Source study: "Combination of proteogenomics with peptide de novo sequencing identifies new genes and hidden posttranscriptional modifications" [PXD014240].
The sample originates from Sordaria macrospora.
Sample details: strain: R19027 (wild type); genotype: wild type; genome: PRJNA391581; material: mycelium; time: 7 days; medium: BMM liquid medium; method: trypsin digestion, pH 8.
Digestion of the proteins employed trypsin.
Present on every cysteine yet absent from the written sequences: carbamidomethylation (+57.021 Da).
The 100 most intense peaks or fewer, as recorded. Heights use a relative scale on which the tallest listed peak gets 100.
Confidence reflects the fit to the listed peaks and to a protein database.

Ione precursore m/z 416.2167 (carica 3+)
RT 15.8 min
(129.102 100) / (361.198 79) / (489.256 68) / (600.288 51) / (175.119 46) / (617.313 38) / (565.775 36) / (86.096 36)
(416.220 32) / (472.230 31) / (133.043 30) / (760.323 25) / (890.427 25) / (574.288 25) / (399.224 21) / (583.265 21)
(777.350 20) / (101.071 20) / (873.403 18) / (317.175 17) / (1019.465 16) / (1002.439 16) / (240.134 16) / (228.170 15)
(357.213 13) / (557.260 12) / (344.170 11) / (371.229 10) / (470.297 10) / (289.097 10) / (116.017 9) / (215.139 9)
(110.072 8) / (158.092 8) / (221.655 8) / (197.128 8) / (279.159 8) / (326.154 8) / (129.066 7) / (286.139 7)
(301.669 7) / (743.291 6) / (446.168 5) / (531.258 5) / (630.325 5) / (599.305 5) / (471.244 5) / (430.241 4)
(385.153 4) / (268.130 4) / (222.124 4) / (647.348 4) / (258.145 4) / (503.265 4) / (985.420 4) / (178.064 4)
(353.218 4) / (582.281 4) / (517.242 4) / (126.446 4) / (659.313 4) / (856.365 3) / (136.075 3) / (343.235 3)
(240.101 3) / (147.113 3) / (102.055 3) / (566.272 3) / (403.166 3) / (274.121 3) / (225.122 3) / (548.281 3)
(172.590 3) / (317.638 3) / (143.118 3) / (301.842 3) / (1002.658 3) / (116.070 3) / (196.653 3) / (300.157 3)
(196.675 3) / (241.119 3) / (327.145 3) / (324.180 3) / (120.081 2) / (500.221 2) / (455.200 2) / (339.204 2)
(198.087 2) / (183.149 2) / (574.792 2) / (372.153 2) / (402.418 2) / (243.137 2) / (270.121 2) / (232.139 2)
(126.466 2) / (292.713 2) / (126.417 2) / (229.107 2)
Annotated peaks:
y1 +R 175.119
y2 +W 361.198
y3 +Q 489.256
y4 +Q 617.313
y5 +C 777.350
y6 +L 890.427
y7 +E 1019.465
y8 2+ +K 574.288
b2 +VK 228.170
b3 +E 357.213
b4 +L 470.297
b5 +C 630.325
y1-NH3 158.092
y2-NH3 344.170
y2-NH3 2+ 172.590
y3-H2O 471.244
y3-NH3 472.230
y4-H2O 599.305
y4-NH3 600.288
y5-NH3 760.323
y6-NH3 873.403
y7-NH3 1002.439
y8-NH3 2+ 565.775
b3-H2O 339.204
int KE-H2O 240.134
int KE 258.145
int LC 274.121
int CQ 289.097
int KEL-H2O 353.218
int KEL 371.229
int ELC-H2O 385.153
int ELC 403.166
int KELC 531.258
imm(L/I) 86.096
imm(Q) 101.071
imm(E) 102.055
imm(C(cam)) 133.043
y8-NH3 2+ 13C 566.272
y8 2+ 13C 574.792
ID: VKELCQQWR - near certain
PTMs: only the fixed ones | Chemical formula: C54H87N17O15S | Monoisotopic mass: 1245.6288 Da | Precursor error: -0.4 ppm | Intensity explained: 63% | Bond coverage: 8 of 8 | Protein match: Ribosome recycling factor domain-containing protein (SMACR_08063, A0A8S8ZTE8) | Precursor neutral mass: 1245.628 Da